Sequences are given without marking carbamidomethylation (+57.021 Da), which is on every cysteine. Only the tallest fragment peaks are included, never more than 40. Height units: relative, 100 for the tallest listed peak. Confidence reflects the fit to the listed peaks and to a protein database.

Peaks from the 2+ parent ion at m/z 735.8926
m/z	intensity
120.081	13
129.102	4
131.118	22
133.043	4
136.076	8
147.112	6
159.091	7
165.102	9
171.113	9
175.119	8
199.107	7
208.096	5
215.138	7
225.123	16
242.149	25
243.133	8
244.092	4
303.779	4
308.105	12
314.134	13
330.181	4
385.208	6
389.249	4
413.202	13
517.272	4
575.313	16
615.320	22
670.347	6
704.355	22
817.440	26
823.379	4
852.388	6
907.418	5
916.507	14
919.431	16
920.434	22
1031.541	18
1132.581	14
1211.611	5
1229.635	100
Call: LQPTDVIEGETIR, probability 99%
Chemical formula: C63H107N17O23
Precursor error: -1.3 ppm
Matched intensity: 67%
Backbone bonds with an ion: 9 of 12
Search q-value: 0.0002
From protein: Titin-like isoform X3 (LOC116288075, A0A6P8HDK5)
Protein positions: 10341-10353
Order not fixed by the main ion series: L1-Q2, G9-E10, T11-I12
Fragment matches:
1229.635,y11
817.440,y7
242.149,b2
615.320,y11++
704.355,y6
1031.541,y9
575.313,y5
225.123,b2-NH3
916.507,y8
1132.581,y10
314.134,int(PTD)
413.202,int(PTDV)
171.113,int(PT-CO)
243.133,int(IE)
175.119,y1
215.138,int(TI)
199.107,int(PT)
670.347,y12-H2O++
389.249,y3

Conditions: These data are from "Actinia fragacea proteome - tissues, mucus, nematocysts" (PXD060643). The sample comes from Actinia fragacea. Proteome survey of the sea anemone Actinia fragacea, comparing the venomous nematocyst extract with four tissues (acrorhagi, tentacles, mesenteric filaments, column) and mucus secretion. Nematocysts were isolated from pooled tentacles of specimen batches, and tissues and mucus were dissected from three specimens, to catalogue toxins, antimicrobial peptides and other bioactive proteins. The sample: material: nematocysts; extract: SDT buffer protein extract, trypsin digest. Proteins were cut into peptides with trypsin. The experiment used Q Exactive HF as its mass spectrometer.